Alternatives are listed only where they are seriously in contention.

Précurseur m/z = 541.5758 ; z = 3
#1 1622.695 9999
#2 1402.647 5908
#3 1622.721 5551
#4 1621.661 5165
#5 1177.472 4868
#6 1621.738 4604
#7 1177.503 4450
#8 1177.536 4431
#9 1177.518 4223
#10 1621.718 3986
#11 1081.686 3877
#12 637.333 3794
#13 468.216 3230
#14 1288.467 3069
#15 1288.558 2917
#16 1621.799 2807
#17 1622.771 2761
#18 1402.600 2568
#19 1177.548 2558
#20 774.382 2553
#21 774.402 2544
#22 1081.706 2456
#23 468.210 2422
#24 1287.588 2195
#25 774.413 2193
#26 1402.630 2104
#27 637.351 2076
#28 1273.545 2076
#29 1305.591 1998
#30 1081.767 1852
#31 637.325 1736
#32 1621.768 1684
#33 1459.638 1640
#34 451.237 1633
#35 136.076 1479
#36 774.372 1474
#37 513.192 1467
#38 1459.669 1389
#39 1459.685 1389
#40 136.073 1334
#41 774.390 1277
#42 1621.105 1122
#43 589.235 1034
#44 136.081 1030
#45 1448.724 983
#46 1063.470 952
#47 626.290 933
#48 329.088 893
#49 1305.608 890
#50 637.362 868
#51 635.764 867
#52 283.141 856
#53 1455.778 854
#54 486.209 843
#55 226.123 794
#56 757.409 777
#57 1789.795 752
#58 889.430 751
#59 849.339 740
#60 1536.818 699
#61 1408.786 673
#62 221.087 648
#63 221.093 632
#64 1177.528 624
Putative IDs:
- YGPQGGCADHSVFER	0.99
Mods: none
Mass error: +6.9 ppm
Bond coverage: 9 of 14
From protein: Disintegrin and metalloproteinase domain-containing protein 10 (ADAM10, O14672)
Protein positions: 167-181
Measured neutral mass: 1621.706 Da
Stretches of unproven order: C7-A8, S11-V12, F13-R15
Fragment matches:
#1 1622.695 9999 = ?
#2 1402.647 5908 = ?
#3 1622.721 5551 = prec
#4 1621.661 5165 = ?
#5 1177.472 4868 = ?
#6 1621.738 4604 = ?
#7 1177.503 4450 = y11
#8 1177.536 4431 = ?
#9 1177.518 4223 = ?
#10 1621.718 3986 = ?
#11 1081.686 3877 = ?
#12 637.333 3794 = y5
#13 468.216 3230 = y13^3
#14 1288.467 3069 = ?
#15 1288.558 2917 = y12-NH3
#16 1621.799 2807 = ?
#17 1622.771 2761 = ?
#18 1402.600 2568 = ?
#19 1177.548 2558 = ?
#20 774.382 2553 = ?
#21 774.402 2544 = ?
#22 1081.706 2456 = ?
#23 468.210 2422 = ?
#24 1287.588 2195 = y12-H2O
#25 774.413 2193 = ?
#26 1402.630 2104 = y13
#27 637.351 2076 = ?
#28 1273.545 2076 = ?
#29 1305.591 1998 = y12
#30 1081.767 1852 = ?
#31 637.325 1736 = ?
#32 1621.768 1684 = ?
#33 1459.638 1640 = y14
#34 451.237 1633 = y3
#35 136.076 1479 = imm(Y)
#36 774.372 1474 = ?
#37 513.192 1467 = ?
#38 1459.669 1389 = ?
#39 1459.685 1389 = ?
#40 136.073 1334 = ?
#41 774.390 1277 = y6
#42 1621.105 1122 = ?
#43 589.235 1034 = y11^2
#44 136.081 1030 = ?
#45 1448.724 983 = ?
#46 1063.470 952 = y9
#47 626.290 933 = ?
#48 329.088 893 = ?
#49 1305.608 890 = ?
#50 637.362 868 = ?
#51 635.764 867 = ?
#52 283.141 856 = int. GPQ
#53 1455.778 854 = ?
#54 486.209 843 = b5-NH3
#55 226.123 794 = y3^2
#56 757.409 777 = ?
#57 1789.795 752 = ?
#58 889.430 751 = y7
#59 849.339 740 = b9
#60 1536.818 699 = ?
#61 1408.786 673 = ?
#62 221.087 648 = ?
#63 221.093 632 = b2
#64 1177.528 624 = ?

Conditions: Sample origin: Homo sapiens. The sample: run type: fraction series; strain: IHW09063; material: HLA-homozygous B lymphoblastoid cells; medium: RPMI with 15% fetal bovine serum and sodium pyruvate; extract: HLA-DQ-bound peptides (SPVL3 antibody affinity eluate); fraction: RP-HPLC fraction 18. These peptides were analyzed without prior protease digestion. These spectra were measured on TripleTOF 5600.